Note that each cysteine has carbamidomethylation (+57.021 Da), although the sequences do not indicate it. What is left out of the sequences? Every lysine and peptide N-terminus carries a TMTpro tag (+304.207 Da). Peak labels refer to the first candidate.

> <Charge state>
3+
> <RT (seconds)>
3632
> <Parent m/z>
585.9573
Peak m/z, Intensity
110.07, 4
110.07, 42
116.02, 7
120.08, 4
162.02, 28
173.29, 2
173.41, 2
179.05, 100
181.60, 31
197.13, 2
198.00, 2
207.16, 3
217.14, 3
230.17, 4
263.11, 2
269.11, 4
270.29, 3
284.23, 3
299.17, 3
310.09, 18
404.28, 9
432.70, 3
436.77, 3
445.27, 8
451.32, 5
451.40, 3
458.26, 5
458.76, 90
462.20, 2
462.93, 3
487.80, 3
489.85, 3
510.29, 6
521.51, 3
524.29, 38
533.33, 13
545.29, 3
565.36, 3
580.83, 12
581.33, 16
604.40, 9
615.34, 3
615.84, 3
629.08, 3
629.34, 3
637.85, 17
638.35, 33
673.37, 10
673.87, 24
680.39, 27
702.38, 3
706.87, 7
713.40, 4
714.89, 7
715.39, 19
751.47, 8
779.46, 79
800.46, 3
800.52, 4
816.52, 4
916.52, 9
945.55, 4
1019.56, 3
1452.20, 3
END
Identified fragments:
y1 +C 179.05
y2 +M 310.09
b1 +V 404.28
b2 +E 533.33
b3 +F 680.39
b4 +V 779.46
b5 +H 916.52
b5^2+ 458.76
b6^2+ +M 524.29
b7^2+ +L 580.83
b8^2+ +N 637.85
b9^2+ +A 673.37
b10-18^2+ 714.89
a4 751.47
internal HM 269.11
internal LNA 299.17
H immonium 110.07
F immonium 120.08
b7^2+ iso1 581.33
Candidates, best first: {"VEFVHMLNATMC": "99%"}
Modifications: only the fixed ones; Formula: C70[13C]7H123N17[15N]2O21S3; Precursor mass error: +1.3 ppm; Explained intensity: 64%

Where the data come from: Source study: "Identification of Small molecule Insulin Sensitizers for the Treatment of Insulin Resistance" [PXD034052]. The sample originates from Mus musculus. Reduction, alkylation, SP3 cleanup, trypsin/Lys-C digestion, TMTpro-16plex labelling, pooling, basic pH reverse-phase fractionation (24 fractions, 12 analysed), stage-tip desalting, LC-MS/MS on Orbitrap Eclipse. Experimental condition: multiplex: pooled TMTpro-16plex channels of mixed experimental conditions. The peptides come from proteins digested with trypsin. The instrument was Orbitrap Eclipse, and the fragmentation method was HCD.